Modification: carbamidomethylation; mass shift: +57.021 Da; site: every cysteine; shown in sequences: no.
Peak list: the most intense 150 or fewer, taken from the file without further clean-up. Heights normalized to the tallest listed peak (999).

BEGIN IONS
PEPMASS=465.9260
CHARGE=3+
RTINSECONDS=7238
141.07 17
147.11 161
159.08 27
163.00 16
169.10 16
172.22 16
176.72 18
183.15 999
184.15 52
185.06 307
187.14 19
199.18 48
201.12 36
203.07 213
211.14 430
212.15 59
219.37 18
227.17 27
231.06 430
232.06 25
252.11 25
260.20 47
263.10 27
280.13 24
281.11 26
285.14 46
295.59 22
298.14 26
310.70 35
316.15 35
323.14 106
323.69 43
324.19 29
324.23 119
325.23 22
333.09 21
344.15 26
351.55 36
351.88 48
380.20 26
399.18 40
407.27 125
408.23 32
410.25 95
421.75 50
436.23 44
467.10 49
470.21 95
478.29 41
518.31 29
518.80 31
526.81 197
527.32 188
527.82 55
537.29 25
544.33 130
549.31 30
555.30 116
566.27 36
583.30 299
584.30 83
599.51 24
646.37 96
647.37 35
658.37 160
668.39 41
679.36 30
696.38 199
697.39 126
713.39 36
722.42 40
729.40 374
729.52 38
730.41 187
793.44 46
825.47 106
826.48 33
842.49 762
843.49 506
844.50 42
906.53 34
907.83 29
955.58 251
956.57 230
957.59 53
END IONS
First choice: DDIPLLANHFLK [99%]
PTMs: none
Chemical formula: C65H102N16O18
Theoretical neutral mass: 1394.7558 Da
Share of listed intensity explained: 70%
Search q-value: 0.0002
Species: Bdellovibrio bacteriovorus
Residues the ladder does not order: none
Annotated peaks:
183.15 int. IP-CO
842.49 y7
843.49 y7 iso1
211.14 int. IP
231.06 b2
729.40 y6
955.58 y8
203.07 a2
526.81 y9(2+)
527.32 y9(2+) iso1
730.41 y6 iso1
147.11 y1
658.37 y5
544.33 y4
407.27 y3
324.23 int. IPL
323.14 int. ANH
646.37 int. PLLANH
470.21 int. ANHF
212.15 int. IP iso1
527.82 y9(2+) iso2
184.15 int. IP-CO iso1
421.75 y7(2+)
199.18 int. LL-CO
260.20 y2
285.14 int. HF
436.23 int. LANH
844.50 y7 iso2
478.29 y8(2+)
399.18 int. NHF
351.55 y9(3+)
647.37 int. PLLANH iso1
316.15 a3
518.31 y9-NH3(2+)
227.17 int. LL
344.15 b3
232.06 b2 iso1
252.11 int. NH
325.23 int. IPL iso1

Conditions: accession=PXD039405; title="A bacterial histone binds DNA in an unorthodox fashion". Sample conditions: organism: Bdellovibrio bacteriovorus; material: cells; extract: whole cell extract; method: Q Exactive, HCD, 120 min gradient. The digesting enzyme was trypsin. Fragmentation technique: HCD.